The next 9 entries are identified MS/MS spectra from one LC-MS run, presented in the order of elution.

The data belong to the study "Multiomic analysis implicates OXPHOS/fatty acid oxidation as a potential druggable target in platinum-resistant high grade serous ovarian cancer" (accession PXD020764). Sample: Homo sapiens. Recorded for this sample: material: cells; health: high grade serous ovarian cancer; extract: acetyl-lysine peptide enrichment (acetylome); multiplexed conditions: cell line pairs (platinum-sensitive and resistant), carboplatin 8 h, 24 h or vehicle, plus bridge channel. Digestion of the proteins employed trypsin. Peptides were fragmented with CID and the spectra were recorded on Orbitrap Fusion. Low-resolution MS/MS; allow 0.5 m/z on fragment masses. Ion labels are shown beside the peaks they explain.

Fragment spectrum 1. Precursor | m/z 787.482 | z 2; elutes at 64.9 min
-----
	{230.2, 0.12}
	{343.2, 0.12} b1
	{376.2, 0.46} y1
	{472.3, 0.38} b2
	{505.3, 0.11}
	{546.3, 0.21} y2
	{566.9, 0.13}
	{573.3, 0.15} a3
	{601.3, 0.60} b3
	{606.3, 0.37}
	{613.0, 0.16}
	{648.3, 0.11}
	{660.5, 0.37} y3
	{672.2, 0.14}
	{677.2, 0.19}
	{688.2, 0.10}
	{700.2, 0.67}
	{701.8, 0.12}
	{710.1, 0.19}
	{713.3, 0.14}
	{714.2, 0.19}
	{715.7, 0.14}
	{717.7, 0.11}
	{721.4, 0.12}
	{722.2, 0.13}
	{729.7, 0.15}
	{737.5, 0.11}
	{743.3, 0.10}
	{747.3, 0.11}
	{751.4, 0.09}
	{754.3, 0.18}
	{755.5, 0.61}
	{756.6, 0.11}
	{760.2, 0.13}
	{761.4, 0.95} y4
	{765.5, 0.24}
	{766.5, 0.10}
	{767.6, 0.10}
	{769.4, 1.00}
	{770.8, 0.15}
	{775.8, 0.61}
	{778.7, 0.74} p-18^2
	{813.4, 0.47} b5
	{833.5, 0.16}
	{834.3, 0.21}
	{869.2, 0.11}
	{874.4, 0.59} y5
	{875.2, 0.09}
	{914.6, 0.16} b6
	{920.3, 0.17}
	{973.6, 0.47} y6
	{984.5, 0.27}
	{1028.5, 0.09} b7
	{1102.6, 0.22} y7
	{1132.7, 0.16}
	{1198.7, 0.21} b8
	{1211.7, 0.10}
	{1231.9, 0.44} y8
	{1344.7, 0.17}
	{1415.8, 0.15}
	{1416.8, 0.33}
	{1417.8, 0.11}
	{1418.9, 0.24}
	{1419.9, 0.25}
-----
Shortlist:
- (tmt)-LEEVLTNK(ac)K(tmt): confident, 99%
Monoisotopic mass: 1572.9493 Da | Observed mass: 1572.949 Da | Order taken from the database: none

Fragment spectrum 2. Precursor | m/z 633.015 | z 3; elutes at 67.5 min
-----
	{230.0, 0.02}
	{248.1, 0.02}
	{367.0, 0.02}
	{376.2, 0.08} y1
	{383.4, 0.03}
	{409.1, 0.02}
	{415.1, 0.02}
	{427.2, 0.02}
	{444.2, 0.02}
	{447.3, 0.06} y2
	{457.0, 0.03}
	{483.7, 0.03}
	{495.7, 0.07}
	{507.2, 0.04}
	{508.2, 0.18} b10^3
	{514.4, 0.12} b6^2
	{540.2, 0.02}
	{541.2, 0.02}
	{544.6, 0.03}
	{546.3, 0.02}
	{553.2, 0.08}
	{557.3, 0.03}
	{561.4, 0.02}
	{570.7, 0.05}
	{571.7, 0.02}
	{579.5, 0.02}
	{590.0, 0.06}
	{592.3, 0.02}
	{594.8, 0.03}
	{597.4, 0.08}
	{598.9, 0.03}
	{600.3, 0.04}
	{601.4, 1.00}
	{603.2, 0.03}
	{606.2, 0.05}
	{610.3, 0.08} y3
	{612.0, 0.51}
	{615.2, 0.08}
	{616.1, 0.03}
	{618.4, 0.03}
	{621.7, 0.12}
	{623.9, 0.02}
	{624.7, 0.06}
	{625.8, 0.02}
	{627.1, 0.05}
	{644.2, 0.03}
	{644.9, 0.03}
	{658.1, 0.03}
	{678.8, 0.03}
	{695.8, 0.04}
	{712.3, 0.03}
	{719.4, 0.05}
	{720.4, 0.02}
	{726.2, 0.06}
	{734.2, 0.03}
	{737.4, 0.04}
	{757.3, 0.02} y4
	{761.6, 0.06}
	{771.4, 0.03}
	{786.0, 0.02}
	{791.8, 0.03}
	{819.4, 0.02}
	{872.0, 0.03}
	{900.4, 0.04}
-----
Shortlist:
- (tmt)-LDHK(ac)FDLM(ox)YAK(tmt): fairly confident, 90%
Monoisotopic mass: 1896.0221 Da | Observed mass: 1896.023 Da | Order taken from the database: L1-D6

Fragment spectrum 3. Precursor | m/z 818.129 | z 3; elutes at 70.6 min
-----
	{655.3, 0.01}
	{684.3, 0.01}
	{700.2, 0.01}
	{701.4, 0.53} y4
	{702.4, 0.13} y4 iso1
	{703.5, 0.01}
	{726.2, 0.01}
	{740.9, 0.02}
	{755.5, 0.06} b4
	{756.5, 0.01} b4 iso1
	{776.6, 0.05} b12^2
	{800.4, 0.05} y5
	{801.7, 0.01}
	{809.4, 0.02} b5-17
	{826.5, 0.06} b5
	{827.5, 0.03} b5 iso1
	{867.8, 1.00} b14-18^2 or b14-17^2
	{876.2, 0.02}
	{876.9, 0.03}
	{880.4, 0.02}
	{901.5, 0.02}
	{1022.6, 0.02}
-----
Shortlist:
- (tmt)-EK(ac)LIAPVAEEEATVPNNK(tmt): fairly confident, 90%
Monoisotopic mass: 2451.3627 Da | Observed mass: 2451.365 Da | Order taken from the database: E1-I4, P6-A12, P15-K18

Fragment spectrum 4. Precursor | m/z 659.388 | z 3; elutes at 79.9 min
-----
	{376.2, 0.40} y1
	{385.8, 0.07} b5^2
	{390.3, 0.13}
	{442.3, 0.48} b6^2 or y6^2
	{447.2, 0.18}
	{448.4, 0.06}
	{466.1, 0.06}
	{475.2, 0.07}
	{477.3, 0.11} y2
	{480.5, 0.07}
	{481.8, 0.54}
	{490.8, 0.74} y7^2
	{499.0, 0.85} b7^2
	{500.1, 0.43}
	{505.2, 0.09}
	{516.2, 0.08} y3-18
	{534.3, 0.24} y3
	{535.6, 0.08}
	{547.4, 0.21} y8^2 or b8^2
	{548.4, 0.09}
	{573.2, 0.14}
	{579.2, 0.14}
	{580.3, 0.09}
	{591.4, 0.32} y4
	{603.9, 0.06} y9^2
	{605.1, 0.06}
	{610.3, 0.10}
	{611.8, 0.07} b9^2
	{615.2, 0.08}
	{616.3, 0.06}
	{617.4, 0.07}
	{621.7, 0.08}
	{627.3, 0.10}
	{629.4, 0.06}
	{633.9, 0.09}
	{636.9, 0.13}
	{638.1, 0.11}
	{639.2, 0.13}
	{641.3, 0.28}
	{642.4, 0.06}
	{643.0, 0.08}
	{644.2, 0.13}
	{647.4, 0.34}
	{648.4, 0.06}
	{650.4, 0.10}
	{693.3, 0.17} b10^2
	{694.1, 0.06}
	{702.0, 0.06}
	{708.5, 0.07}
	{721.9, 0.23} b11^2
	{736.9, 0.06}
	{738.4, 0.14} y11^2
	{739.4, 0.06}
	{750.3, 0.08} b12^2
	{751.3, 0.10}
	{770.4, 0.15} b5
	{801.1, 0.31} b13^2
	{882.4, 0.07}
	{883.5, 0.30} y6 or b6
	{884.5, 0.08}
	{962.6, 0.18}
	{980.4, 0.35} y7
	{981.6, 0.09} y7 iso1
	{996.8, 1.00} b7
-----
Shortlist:
- (tmt)-VGDK(ac)VLLPEYGGTK(tmt): confident, 99%
Monoisotopic mass: 1975.1396 Da | Observed mass: 1975.142 Da | Order taken from the database: V1-D3, K4-V5, P8-E9

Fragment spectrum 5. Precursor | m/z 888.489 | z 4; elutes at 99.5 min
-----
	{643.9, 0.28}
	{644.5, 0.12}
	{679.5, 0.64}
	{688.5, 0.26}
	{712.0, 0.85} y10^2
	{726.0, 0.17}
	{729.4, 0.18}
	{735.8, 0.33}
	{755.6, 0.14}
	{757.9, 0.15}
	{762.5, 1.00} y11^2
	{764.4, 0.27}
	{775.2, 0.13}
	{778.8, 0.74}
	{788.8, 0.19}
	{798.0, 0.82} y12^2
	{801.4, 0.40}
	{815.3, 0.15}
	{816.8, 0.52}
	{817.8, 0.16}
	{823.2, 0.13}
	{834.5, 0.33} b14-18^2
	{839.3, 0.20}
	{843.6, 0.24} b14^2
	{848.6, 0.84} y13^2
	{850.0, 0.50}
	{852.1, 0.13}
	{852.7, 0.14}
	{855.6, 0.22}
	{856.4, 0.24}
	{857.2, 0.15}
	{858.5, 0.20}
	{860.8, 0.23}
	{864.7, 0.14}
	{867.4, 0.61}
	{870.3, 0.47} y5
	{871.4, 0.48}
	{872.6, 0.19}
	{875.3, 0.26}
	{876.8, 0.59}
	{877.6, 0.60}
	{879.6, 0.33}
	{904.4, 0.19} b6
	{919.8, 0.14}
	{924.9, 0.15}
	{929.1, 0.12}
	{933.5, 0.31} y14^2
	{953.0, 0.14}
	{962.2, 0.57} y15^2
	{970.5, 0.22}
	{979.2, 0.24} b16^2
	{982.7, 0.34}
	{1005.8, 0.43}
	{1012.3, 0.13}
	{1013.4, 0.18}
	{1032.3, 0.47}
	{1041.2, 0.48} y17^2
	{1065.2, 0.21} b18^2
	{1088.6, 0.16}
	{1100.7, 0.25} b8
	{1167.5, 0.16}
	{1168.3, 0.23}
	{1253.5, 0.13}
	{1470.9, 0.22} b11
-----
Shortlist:
- (tmt)-VVLAYEPVWAIGTGK(ac)TATPQQAQEVHEK(tmt): fairly confident, 90%
Monoisotopic mass: 3549.9237 Da | Observed mass: 3549.927 Da | Order taken from the database: V1-E6, P7-V8, W9-I11, G12-T13, P19-Q23, E24-K28

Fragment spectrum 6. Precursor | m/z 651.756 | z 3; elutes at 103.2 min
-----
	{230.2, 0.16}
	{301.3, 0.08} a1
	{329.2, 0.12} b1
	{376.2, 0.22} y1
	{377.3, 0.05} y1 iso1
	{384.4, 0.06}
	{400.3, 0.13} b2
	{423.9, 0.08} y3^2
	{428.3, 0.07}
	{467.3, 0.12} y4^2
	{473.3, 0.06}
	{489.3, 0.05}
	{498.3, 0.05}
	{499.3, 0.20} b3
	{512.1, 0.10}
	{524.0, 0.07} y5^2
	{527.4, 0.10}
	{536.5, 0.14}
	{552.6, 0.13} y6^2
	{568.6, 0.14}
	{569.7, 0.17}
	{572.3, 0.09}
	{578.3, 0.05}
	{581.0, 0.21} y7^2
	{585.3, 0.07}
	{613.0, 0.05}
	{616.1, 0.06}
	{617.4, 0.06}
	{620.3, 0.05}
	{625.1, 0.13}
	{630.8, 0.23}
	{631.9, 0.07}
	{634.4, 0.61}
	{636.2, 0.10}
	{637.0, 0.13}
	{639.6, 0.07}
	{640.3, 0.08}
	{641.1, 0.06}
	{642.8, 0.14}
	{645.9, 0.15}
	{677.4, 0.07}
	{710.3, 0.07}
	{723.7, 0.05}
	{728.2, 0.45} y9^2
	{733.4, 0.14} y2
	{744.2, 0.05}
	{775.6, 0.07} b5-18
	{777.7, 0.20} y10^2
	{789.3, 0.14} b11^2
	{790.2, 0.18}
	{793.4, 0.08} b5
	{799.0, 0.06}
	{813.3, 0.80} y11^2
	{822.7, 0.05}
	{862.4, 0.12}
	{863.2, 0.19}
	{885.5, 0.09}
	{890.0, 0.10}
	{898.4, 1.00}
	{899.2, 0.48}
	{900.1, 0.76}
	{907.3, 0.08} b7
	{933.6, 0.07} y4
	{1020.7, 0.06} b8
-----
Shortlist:
- (tmt)-VAVFFGGLSIK(tmt)K(tmt): confident, 99%
Monoisotopic mass: 1952.2431 Da | Observed mass: 1952.246 Da | Order taken from the database: none

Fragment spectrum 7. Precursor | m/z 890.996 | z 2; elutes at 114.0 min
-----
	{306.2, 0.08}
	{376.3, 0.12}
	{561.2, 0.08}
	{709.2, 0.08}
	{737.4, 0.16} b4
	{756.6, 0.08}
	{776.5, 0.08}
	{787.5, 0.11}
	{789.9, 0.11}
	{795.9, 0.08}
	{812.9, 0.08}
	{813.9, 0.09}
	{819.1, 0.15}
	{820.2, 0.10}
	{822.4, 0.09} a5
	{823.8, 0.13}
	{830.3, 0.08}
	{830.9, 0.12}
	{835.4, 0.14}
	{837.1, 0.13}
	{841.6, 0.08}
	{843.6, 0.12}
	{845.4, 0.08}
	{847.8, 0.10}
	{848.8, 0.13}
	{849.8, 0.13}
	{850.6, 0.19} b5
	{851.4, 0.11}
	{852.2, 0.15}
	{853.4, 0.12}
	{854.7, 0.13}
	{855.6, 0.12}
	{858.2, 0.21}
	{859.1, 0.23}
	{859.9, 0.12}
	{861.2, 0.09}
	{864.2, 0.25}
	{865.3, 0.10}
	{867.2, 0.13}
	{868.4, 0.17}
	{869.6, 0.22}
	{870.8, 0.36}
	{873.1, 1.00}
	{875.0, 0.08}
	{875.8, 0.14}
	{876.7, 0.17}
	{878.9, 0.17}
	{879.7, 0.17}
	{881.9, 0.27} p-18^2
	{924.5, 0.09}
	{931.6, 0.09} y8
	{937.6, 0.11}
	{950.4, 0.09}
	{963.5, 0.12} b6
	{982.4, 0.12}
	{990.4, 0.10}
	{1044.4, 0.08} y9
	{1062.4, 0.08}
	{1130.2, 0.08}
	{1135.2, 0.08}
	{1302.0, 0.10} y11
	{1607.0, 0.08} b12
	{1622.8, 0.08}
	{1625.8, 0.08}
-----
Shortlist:
- (tmt)-SYSK(ac)LLC(cam)GLLAER: fairly confident, 90%
Monoisotopic mass: 1779.9756 Da | Observed mass: 1779.977 Da | Order taken from the database: S1-Y2, S3-K4, C7-E12

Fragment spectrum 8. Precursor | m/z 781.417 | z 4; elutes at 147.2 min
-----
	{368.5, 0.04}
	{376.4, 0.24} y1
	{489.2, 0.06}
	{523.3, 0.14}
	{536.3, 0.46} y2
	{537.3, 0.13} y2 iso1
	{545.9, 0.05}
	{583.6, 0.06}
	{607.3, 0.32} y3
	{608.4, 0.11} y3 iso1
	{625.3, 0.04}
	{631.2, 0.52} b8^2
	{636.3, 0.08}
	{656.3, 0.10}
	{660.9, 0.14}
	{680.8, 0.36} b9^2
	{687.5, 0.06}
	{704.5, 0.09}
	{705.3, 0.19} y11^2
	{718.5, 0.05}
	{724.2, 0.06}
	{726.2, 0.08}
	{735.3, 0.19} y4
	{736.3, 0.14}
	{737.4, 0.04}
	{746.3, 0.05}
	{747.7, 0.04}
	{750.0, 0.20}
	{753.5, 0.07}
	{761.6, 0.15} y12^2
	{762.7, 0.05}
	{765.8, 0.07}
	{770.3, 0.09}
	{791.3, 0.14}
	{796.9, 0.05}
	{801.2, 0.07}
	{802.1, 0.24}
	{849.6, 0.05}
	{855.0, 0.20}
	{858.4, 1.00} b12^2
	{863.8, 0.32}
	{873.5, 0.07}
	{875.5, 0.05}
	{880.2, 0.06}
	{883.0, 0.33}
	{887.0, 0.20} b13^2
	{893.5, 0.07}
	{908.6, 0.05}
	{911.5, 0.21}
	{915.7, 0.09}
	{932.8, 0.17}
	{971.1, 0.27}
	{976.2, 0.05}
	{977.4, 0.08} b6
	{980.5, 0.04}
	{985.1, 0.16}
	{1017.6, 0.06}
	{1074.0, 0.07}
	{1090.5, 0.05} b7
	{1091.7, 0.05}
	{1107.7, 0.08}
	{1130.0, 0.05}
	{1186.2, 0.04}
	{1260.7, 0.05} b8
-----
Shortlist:
- (tmt)-SC(cam)NC(cam)LLLK(ac)VNQIGSVTESLQAC(cam)K(tmt): confident, 99%
Monoisotopic mass: 3121.6340 Da | Observed mass: 3121.639 Da | Order taken from the database: S1-L6, N10-Q11, S14-L19

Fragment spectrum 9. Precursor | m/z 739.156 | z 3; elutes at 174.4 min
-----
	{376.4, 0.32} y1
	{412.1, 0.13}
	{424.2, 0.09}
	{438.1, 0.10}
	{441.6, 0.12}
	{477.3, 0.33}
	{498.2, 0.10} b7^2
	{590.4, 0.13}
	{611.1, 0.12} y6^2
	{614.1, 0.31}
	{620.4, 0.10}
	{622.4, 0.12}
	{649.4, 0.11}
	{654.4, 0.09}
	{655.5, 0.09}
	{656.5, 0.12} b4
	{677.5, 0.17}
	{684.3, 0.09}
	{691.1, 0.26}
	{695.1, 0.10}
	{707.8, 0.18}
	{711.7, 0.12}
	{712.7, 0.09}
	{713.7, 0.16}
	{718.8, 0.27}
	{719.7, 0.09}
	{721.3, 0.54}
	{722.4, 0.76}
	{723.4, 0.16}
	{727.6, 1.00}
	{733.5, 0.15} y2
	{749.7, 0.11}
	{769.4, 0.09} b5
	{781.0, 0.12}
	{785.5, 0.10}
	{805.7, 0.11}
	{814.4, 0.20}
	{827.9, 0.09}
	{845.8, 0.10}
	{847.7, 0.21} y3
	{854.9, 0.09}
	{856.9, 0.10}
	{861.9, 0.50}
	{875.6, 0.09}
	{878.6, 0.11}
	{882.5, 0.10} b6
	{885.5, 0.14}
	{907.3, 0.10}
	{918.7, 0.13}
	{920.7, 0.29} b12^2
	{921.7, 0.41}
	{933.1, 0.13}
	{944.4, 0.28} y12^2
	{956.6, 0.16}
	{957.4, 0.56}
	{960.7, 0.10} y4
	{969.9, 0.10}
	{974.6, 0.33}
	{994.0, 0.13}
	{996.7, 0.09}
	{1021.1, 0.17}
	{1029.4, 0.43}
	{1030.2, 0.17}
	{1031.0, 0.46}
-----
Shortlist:
- (tmt)-VNVNLLIFLLNK(tmt)K(tmt): fairly confident, 90%
Monoisotopic mass: 2214.4436 Da | Observed mass: 2214.446 Da | Order taken from the database: N2-N4, F8-L9